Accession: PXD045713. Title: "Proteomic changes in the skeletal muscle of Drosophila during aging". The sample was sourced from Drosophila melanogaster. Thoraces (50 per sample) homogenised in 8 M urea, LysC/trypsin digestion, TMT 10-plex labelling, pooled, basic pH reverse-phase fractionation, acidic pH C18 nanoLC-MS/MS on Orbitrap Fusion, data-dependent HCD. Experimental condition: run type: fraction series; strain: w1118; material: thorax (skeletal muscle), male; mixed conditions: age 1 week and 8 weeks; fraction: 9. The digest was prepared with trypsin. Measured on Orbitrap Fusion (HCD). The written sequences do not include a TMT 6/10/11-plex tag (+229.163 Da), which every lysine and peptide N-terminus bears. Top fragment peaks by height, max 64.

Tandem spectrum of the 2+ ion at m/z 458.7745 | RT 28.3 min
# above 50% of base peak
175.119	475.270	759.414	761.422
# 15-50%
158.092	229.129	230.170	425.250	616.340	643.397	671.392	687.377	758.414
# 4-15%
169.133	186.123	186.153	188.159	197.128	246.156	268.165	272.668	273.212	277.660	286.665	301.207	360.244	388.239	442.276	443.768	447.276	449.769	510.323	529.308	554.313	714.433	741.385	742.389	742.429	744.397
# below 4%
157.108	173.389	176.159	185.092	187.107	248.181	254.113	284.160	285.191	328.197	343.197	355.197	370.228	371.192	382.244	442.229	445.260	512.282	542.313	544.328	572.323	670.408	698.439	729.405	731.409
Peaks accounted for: 157.108 is y1-H2O, 158.092 is y1-NH3, 169.133 is int PV-CO, 175.119 is y1, 185.092 is int SP, 197.128 is int PV, 229.129 is y2-NH3, 230.170 is intact tag, 246.156 is y2, 268.165 is int PVA, 273.212 is a1, 284.160 is int SPV, 301.207 is b1, 328.197 is y3-NH3, 355.197 is int SPVA, 360.244 is a2, 370.228 is b2-H2O, 371.192 is int SSPV, 388.239 is b2, 425.250 is y4-NH3, 442.276 is y4, 447.276 is a3, 449.769 is p-H2O^2, 475.270 is b3, 512.282 is y5-NH3, 529.308 is y5, 544.328 is a4, 554.313 is b4-H2O, 572.323 is b4, 616.340 is y6, 643.397 is a5, 671.392 is b5, 714.433 is a6, 742.429 is b6
Peptide matches:
1. ASSPVAR - very high
PTMs: only the fixed ones; Calculated mass: 915.5341 Da; Cleavages seen: 6 of 6; Species: Drosophila melanogaster; Measured neutral mass: 915.534 Da